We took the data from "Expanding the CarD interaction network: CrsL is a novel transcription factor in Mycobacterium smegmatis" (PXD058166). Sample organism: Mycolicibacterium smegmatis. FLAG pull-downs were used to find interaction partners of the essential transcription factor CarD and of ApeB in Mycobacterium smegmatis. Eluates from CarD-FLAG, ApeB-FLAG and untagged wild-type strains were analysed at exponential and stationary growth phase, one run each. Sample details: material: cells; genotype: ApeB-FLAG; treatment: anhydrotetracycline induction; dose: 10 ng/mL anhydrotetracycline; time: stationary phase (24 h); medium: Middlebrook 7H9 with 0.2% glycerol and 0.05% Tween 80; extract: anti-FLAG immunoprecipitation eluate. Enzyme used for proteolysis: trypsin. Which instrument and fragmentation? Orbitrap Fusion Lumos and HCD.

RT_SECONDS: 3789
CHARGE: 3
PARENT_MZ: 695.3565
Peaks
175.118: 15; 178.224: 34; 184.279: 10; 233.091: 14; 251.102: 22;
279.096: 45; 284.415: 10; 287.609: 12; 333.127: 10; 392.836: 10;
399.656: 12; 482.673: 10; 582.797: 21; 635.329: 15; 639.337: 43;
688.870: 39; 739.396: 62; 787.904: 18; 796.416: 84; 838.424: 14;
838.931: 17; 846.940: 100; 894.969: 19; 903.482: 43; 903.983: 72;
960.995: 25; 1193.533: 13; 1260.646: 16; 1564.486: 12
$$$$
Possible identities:
* YDLTNTVLSLGQDRFWR 0.99
Mods: none
Molecular formula: C94H142N26O28
Precursor mass error: -0.5 ppm
Explained intensity: 80%
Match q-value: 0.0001
Protein match: Demethylmenaquinone methyltransferase (menG, A0QRH1)
Protein's organism: Mycolicibacterium smegmatis
Stretches of unproven order: S9-W16
Peak labels: 175.118 -> y1, 582.797 -> y9^2, 639.337 -> y10^2, 688.870 -> y11^2, 739.396 -> y12^2, 796.416 -> y13^2, 846.940 -> y14^2, 903.482 -> y15^2, 960.995 -> y16^2, 279.096 -> b2, 1260.646 -> y10-NH3, 787.904 -> y13-NH3^2, 838.424 -> y14-NH3^2, 894.969 -> y15-NH3^2, 251.102 -> a2, 838.931 -> y14-NH3^2 M+1, 903.983 -> y15^2 M+1